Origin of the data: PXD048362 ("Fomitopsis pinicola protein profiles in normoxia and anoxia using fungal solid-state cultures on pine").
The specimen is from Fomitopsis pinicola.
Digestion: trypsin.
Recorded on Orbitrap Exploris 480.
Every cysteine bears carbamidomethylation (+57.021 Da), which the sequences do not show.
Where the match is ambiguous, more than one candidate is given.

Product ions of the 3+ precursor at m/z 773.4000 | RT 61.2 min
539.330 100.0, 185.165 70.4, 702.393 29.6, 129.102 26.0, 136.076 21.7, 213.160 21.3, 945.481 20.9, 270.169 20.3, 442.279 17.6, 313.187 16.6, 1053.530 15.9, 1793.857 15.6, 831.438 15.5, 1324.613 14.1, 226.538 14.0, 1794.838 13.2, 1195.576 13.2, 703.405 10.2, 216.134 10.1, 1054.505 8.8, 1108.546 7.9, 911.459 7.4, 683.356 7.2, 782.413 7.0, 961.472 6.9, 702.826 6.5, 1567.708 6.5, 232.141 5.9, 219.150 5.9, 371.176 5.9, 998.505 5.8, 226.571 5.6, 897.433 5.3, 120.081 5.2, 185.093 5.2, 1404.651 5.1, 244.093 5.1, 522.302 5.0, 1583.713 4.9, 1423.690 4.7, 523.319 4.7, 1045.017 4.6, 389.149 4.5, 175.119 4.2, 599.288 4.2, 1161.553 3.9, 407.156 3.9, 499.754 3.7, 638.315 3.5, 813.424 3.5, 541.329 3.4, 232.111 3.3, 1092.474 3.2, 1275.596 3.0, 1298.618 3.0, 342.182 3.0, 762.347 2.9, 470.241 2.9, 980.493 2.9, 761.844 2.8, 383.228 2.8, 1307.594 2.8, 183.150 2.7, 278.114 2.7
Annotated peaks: y1 175.119, y2 232.141, y4 442.279, y5 539.330, y5++ 270.169, y6 702.393, y7 831.438, y8 945.481, y9 1108.546, y10 1195.576, y11 1324.613, y12 1423.690, y13 1583.713, y15 1793.857, y15++ 897.433, y16++ 961.472, y18++ 1053.530, b2 213.160, y5-NH3 522.302, y7-H2O 813.424, y11-NH3 1307.594, y18-NH3++ 1045.017, a2 185.165, internal-PS 185.093, internal-SK 216.134, internal-NE 244.093, internal-YN 278.114, internal-PSK 313.187, internal-PLC 371.176, internal-CVE 389.149, internal-YNE 407.156, internal-PLCV 470.241, internal-PLCVE 599.288, internal-PSKPLC 683.356, imm(Y) 136.076
Top hit: LVPSKPLCVESYNEYPPLGR [0.99]
Mods: only the fixed ones
Precursor error: +0.2 ppm
Matched intensity: 74%
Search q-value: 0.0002
From protein: Elongation factor 1-alpha (FOMPIDRAFT_1021956, S8EGQ5)
Location: 402-421
Measured neutral mass: 2317.178 Da
Order not shown by the fragments: L1-V2, P3-S4, P6-L7, P17-L18